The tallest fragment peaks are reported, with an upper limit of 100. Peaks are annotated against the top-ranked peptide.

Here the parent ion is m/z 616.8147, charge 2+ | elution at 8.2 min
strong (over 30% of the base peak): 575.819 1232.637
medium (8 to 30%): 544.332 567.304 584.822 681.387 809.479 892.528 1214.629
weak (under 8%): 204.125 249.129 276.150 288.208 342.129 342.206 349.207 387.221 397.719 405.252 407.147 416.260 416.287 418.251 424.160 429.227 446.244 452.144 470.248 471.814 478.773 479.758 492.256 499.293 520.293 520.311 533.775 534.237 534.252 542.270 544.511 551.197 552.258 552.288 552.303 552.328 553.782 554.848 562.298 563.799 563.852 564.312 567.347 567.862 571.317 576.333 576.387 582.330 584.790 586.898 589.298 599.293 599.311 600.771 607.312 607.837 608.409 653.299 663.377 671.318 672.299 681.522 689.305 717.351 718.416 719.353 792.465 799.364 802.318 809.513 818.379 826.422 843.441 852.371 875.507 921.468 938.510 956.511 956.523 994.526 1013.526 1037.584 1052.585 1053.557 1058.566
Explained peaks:
288.208  y2
416.260  y3
544.332  y4
681.387  y5
809.479  y6
956.511  y7
552.288  y8^2
424.160  b3
552.258  b4
689.305  b5
792.465  y6-NH3
470.248  y7-NH3^2
520.293  y8-CH4SO^2
534.237  b4-H2O
799.364  b6-H2O
249.129  a2
584.822  prec-CH4SO^2
Best hit: EFM(ox)KHQQLR
Conf.: fairly high
Monoisotopic mass: 1231.6132 Da
Bonds covered: 7 of 8
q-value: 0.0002
Taxon: Arabidopsis thaliana
Observed mass: 1231.615 Da
Stretches of unproven order: L8-R9

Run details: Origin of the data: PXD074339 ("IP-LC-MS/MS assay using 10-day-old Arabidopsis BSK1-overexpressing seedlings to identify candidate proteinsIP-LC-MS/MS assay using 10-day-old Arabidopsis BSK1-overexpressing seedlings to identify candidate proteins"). This sample is of Arabidopsis thaliana origin. Proteins were subjected to digestion with trypsin. How were the spectra acquired? On timsTOF Pro, using CID.